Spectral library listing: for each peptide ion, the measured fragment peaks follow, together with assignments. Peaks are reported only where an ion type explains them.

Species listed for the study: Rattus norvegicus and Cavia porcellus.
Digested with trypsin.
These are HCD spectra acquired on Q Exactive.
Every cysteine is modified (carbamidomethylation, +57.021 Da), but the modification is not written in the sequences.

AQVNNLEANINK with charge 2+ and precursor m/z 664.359
[
101.0716  0.17 imm Q
102.0556  0.12 imm E
129.1030  0.61 y1-H2O
130.0868  0.22 y1-NH3
147.1136  0.27 y1
172.1084  0.06 a2
183.0772  0.58 b2-NH3
200.1038  1.00 b2
244.1304  0.06 y2-NH3
261.1575  0.27 y2
297.1213  0.11 int(EAN-H2O)
299.1740  0.14 b3
315.1321  0.07 int(EAN)
328.1638  0.06 int(VNN)
342.1788  0.14 int(QVN)
374.2424  0.07 y3
428.2185  0.06 int(NLEA)
488.2854  0.10 y4
559.3256  0.16 y5
688.3701  0.18 y6
801.4445  0.07 y7
1029.5461  0.05 y9
]
ID confidence: almost certain

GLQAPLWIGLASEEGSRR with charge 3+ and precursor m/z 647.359
[
143.1192  0.67 a2
158.0939  0.16 y1-NH3
159.0927  0.47 imm W
171.1143  0.38 b2
175.1205  0.83 y1
242.1522  0.17 int(GLA)
271.1787  0.10 a3
282.1836  0.12 int(APL)
299.1741  0.36 b3
397.2258  0.27 int(PLW)
475.2777  0.10 y4
531.2749  0.19 y10(2+)
587.8175  0.22 y11(2+)
604.3269  0.10 y5
680.8566  0.41 y12(2+)
737.4023  0.18 y13(2+)
777.4172  0.09 y14-NH3(2+)
785.9272  1.00 y14(2+)
803.3741  0.10 y7-NH3
821.4489  0.43 y15(2+)
874.4153  0.10 y8-NH3
876.9656  0.18 y16-NH3(2+)
885.4704  0.09 y16(2+)
1044.5173  0.30 y10-NH3
1061.5450  0.15 y10
1157.6067  0.17 y11-NH3
]
ID confidence: almost certain

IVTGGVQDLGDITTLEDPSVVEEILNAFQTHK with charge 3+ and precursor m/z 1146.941
[
282.1089  0.31 int(DPS-H2O)
286.1402  0.42 int(DLG)
300.1197  0.26 int(DPS)
315.1675  0.58 int(VTGG)
340.1519  0.23 int(LED-H2O)
358.1630  0.42 int(LED)
367.2024  0.22 y3-H2O
385.2163  0.46 y3
401.1664  0.31 int(DLGD)
410.2403  0.22 b5-H2O
428.2517  0.25 b5
495.2692  0.24 y4-H2O
496.2470  0.22 y4-NH3
513.2781  0.38 y4
641.3162  0.38 int(PSVVEE)
660.3486  0.53 y5
731.3817  0.67 y6
764.4142  0.21 y13(2+)
770.4083  0.35 b8
845.4250  1.00 y7
941.4913  0.22 y8-NH3
958.5101  0.90 y8
1037.5339  0.24 b11-H2O
1038.5228  0.27 b11-NH3
1054.5682  0.21 y9-NH3
1055.5526  0.39 b11
1071.5922  0.56 y9
1168.6171  0.28 b12
1200.6331  0.56 y10
1329.6870  0.67 y11
1428.7427  0.62 y12
1711.8910  0.81 y15
]
ID confidence: almost certain

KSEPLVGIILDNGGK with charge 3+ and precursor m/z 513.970
[
129.1034  1.00 y1-H2O
130.0875  0.45 y1-NH3
147.1140  0.60 y1
186.1252  0.15 y2-H2O
187.1096  0.14 y2-NH3
199.1090  0.12 b2-NH3
204.1360  0.16 y2
261.1585  0.36 y3
358.1749  0.12 y4-NH3
375.1999  0.17 y4
490.2252  0.25 y5
555.3187  0.21 b5
603.3147  0.37 y6
694.3913  0.11 b7-NH3
711.4109  0.26 b7
716.4015  0.19 y7
824.4985  0.10 b8
]
ID confidence: almost certain